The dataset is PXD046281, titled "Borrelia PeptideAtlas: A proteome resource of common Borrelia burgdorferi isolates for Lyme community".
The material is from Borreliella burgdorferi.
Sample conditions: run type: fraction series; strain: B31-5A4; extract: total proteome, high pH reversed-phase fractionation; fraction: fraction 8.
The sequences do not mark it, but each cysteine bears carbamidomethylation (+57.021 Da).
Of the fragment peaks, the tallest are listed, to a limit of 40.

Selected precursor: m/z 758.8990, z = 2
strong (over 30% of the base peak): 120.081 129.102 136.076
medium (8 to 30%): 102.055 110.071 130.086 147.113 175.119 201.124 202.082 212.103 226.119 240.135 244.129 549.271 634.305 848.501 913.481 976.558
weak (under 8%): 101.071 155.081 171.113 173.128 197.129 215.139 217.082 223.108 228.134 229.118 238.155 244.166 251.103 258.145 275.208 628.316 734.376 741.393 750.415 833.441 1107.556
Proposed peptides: no confident match